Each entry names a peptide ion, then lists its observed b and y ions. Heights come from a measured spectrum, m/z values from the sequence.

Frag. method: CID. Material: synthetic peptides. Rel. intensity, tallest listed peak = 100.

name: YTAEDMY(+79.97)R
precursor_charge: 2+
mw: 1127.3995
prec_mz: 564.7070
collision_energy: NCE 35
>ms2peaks
175.119/3 = y1
265.118/24 = b2
336.155/3 = b3
418.149/11 = y2
432.652/8 = y6²⁺
465.198/15 = b4
483.175/6 = y7²⁺
549.189/18 = y3
580.225/4 = b5
664.216/41 = y4
711.265/3 = b6
793.259/25 = y5
864.296/100 = y6
954.295/3 = b7
965.343/10 = y7
$$$$

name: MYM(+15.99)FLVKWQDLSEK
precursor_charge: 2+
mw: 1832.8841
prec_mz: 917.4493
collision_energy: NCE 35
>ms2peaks
363.187/19 = y3
442.146/12 = b3
465.235/8 = b7²⁺
476.271/42 = y4
558.274/8 = b8²⁺
589.215/12 = b4
591.298/23 = y5
679.817/4 = b10²⁺
696.880/8 = y11²⁺
702.299/100 = b5
719.357/23 = y6
770.397/35 = y12²⁺
779.875/8 = b12²⁺
801.367/35 = b6
844.397/15 = b13²⁺
851.929/23 = y13²⁺
905.436/85 = y7
1033.531/96 = y8
1115.542/19 = b8
1132.600/58 = y9
1243.600/8 = b9
1245.684/19 = y10
1358.627/42 = b10
1392.752/15 = y11
1471.711/12 = b11
1558.743/8 = b12
$$$$

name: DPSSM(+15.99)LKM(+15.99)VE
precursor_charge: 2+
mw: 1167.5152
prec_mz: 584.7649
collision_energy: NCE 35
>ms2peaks
213.087/2 = b2
247.129/9 = y2
300.119/4 = b3
387.151/2 = b4
391.693/1 = y6²⁺
394.164/5 = y3
461.704/25 = b8²⁺
478.725/7 = y8²⁺
511.238/100 = b9²⁺
522.259/12 = y4
527.251/19 = y9²⁺
534.186/6 = b5
635.343/9 = y5
647.271/14 = b6
775.365/16 = b7
782.379/8 = y6
869.411/11 = y7
922.401/29 = b8
956.443/5 = y8
1021.469/28 = b9
$$$$

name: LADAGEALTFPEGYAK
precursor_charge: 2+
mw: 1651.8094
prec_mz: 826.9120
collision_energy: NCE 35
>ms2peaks
300.155/3 = b3
371.193/4 = b4
381.213/2 = y3
428.214/2 = b5
438.235/4 = y4
513.269/1 = y9²⁺
548.787/2 = y10²⁺
557.257/13 = b6
567.277/3 = y5
628.294/22 = b7
664.330/94 = y6
677.338/5 = y13²⁺
734.851/5 = y14²⁺
741.378/43 = b8
811.398/81 = y7
842.425/23 = b9
912.446/100 = y8
989.494/33 = b10
1025.530/49 = y9
1086.547/1 = b11
1096.567/44 = y10
1215.589/3 = b12
1225.610/8 = y11
1282.631/15 = y12
1353.668/4 = y13
1435.674/10 = b14
1468.695/2 = y14
1506.711/4 = b15
$$$$

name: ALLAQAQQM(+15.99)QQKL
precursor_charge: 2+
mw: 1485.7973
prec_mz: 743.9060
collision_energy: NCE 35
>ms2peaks
260.197/22 = y2
298.213/22 = b3
369.250/21 = b4
388.255/12 = y3
396.208/2 = y6²⁺
460.237/4 = y7²⁺
495.755/4 = y8²⁺
497.308/23 = b5
516.314/29 = y4
559.785/49 = y9²⁺
568.345/37 = b6
595.303/44 = y10²⁺
651.845/37 = y11²⁺
663.349/44 = y5
678.359/100 = b12²⁺
696.404/39 = b7
708.387/22 = y12²⁺
791.408/33 = y6
824.462/30 = b8
919.467/44 = y7
971.498/30 = b9
990.504/53 = y8
1099.556/31 = b10
1118.562/36 = y9
1189.599/12 = y10
1227.615/90 = b11
$$$$

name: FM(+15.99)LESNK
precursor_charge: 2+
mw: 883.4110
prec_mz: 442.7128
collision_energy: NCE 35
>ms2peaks
147.113/7 = y1
261.156/7 = y2
295.111/35 = b2
295.661/7 = y5²⁺
348.188/2 = y3
369.179/4 = y6²⁺
408.195/6 = b3
477.230/5 = y4
537.238/2 = b4
590.314/100 = y5
624.270/17 = b5
737.350/16 = y6
738.313/11 = b6
$$$$

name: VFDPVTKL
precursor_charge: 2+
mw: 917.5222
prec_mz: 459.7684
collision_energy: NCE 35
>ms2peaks
247.144/33 = b2
260.197/4 = y2
336.700/3 = y6²⁺
361.245/3 = y3
362.171/32 = b3
394.221/4 = b7²⁺
410.234/4 = y7²⁺
557.366/49 = y5
558.292/17 = b5
659.340/6 = b6
672.393/100 = y6
787.435/5 = b7
819.461/9 = y7
$$$$